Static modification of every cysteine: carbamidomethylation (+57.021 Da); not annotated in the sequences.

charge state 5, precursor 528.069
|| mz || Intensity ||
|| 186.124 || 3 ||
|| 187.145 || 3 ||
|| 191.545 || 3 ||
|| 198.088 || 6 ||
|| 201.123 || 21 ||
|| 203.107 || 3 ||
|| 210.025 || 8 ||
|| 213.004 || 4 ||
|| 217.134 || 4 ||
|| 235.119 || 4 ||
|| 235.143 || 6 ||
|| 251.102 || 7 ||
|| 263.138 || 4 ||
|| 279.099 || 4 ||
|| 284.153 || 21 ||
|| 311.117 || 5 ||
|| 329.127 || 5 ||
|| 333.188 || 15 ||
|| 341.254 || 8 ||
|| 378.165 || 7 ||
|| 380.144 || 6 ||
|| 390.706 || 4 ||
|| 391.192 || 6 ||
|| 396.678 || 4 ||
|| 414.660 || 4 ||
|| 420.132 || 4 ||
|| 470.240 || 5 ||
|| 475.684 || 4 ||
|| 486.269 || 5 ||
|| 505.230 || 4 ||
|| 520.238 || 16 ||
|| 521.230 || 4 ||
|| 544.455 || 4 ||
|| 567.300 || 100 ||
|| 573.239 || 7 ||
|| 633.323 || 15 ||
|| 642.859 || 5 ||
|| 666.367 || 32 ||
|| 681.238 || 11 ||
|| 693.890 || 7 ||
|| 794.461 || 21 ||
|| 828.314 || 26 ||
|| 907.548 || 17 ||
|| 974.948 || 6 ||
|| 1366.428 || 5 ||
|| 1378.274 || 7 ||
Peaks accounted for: 567.300 y5 | 666.367 y6 | 794.461 y7 | 284.153 y5^2+ | 907.548 y8 | 333.188 y3 | 341.254 int. VIK | 251.102 int. DY-CO | 378.165 int. DYV | 235.143 int. YV-CO | 380.144 int. TDY | 198.088 b2-H2O | 642.859 y11^2+ | 329.127 b3-H2O | 279.099 int. DY | 263.138 int. YV | 235.119 int. PH
Possible sequences:
#1 QSMPFKCMQLTDYVIKVPHSAR: strong
Mods: only the fixed ones
Calculated monoisotopic mass: 2635.3073 Da
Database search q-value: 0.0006
Observed mass: 2635.309 Da
Residues the ladder does not order: Q1-T11, D12-V14, P18-H19, S20-R22

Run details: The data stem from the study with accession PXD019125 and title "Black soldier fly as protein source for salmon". Source species: Salmo salar. Skin mucus soluble protein (20 µg in PBS, pH 8 with ammonium bicarbonate) digested with trypsin overnight; nanoLC (Ultimate 3000) coupled to Q Exactive LC-MS/MS; MaxQuant label-free (MaxLFQ) quantification against salmon proteome. Cleaved with trypsin. Setup: Q Exactive, HCD.